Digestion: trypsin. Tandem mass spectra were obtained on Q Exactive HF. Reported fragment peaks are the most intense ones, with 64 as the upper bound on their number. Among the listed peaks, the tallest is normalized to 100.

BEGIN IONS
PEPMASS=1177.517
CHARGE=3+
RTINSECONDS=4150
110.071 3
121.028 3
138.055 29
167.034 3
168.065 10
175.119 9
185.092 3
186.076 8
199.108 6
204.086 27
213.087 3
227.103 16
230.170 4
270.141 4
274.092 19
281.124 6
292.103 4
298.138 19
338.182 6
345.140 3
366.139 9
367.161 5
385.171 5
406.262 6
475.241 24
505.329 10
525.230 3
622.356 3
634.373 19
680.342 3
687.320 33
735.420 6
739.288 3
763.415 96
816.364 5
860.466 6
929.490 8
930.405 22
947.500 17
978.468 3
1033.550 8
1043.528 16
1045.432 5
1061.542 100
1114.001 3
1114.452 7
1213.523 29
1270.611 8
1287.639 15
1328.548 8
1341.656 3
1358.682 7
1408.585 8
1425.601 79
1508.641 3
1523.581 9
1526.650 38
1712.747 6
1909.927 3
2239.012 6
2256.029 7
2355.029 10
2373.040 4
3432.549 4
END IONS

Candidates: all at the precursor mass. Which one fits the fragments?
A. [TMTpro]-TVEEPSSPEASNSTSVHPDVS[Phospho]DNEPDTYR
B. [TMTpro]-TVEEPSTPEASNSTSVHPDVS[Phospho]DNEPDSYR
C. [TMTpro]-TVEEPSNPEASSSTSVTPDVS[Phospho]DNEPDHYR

Which one? C, [TMTpro]-TVEEPSNPEASSSTSVTPDVS[Phospho]DNEPDHYR. Totals of matched b and y ions: 9 for A, 8 for B and 17 for C.

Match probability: 99%
Explained peaks: b7 (1061.542), b4 (763.415), y12-H3PO4 (1425.601), y13-H3PO4 (1526.650), y5 (687.320), y10-H3PO4 (1213.523), y3 (475.241), y7 (930.405), b3 (634.373), internal PEA (298.138), b6 (947.500), b7-H2O (1043.528), internal EP (227.103), b9 (1287.639), b2 (505.329), y12 (1523.581), y1 (175.119), b6-H2O (929.490), y11-H3PO4 (1328.548), b9-NH3 (1270.611), a7 (1033.550), y9-H3PO4 (1114.452), b10 (1358.682), a4 (735.420), y15-H3PO4 (1712.747), b1 (406.262), y2 (338.182), internal TP (199.108), b5 (860.466), internal PEAS (385.171), y8 (1045.432), y6 (816.364), internal PSNPE (525.230), b10-NH3 (1341.656), internal PS (185.092), imm(H) (110.071), internal PD (213.087)